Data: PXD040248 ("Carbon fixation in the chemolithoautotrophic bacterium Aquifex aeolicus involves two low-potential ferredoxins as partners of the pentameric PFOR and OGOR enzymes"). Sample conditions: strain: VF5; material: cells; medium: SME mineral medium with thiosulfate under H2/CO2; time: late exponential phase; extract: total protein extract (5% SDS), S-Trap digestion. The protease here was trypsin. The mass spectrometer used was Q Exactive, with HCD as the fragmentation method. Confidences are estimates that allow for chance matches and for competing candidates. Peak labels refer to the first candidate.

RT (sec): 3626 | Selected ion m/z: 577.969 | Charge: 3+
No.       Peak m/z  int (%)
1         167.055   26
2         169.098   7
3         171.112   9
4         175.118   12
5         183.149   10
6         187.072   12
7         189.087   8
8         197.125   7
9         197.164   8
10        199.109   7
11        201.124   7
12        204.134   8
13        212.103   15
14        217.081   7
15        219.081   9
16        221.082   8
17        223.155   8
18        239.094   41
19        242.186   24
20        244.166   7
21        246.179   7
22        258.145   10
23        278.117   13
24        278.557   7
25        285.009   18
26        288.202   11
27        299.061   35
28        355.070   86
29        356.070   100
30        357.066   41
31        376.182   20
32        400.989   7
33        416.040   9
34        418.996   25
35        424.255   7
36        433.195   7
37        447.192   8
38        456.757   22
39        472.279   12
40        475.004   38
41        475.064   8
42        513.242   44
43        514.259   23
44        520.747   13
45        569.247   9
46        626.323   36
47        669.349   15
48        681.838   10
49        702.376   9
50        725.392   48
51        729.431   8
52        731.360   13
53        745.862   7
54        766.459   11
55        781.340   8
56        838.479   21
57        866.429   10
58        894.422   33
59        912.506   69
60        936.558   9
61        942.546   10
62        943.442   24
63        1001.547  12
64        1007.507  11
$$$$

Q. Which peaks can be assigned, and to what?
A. y(3) (376.182), y(4) (513.242), y(5) (626.323), y(6) (725.392), y(7) (838.479), y(8) (1001.547), y(13)++ (745.862), b(2) (242.186), b(7) (731.360), b(8) (894.422), b(9) (1007.507), a(8) (866.429)

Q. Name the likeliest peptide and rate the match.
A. {"LKESSDAYIVIHNDK": 0.99}

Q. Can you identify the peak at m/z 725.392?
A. The ion at m/z 725.392 is y(6), corresponding to the last 6 residues (VIHNDK), charge 1+.

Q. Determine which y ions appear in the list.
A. y3, y4, y5, y6, y7, y8 and y13.

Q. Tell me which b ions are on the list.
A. b2, b7, b8 and b9.

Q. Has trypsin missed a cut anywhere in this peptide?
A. Yes, 1: after K2.